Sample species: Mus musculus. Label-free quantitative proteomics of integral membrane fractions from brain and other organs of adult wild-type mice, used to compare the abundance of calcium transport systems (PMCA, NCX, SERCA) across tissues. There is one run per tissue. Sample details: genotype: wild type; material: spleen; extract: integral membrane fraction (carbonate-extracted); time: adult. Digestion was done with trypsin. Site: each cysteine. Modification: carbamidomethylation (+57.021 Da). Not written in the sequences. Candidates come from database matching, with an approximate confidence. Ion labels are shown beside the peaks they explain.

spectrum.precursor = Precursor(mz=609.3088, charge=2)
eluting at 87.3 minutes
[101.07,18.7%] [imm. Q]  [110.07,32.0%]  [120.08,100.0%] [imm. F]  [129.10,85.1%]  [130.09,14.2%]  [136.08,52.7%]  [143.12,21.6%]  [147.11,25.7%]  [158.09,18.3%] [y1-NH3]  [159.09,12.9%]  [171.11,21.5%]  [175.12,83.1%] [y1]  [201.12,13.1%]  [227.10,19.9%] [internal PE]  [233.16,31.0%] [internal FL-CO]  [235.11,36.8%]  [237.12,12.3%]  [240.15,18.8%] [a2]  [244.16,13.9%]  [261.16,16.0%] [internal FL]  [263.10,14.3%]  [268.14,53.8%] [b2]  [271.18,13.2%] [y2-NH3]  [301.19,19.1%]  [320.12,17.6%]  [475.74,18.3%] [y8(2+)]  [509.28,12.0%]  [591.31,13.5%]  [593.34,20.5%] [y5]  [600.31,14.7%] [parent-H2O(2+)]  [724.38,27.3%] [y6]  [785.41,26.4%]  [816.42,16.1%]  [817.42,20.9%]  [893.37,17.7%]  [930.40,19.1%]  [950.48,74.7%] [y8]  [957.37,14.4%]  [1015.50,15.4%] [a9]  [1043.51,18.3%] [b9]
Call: [Gln->pyro-Glu]-QRPEMGTFLR (99%)
PTMs: cyclisation to pyroglutamate on the N-terminus; Chemical formula: C53H84N16O15S; Precursor error: +0.6 ppm; Matched intensity: 51%; From protein: Transmembrane protein 245 (Tmem245, B1AZA5); Position in protein: 335-344; Neutral mass: 1216.603 Da; Stretches of unproven order: Q1-R2, P3-E4, G6-L9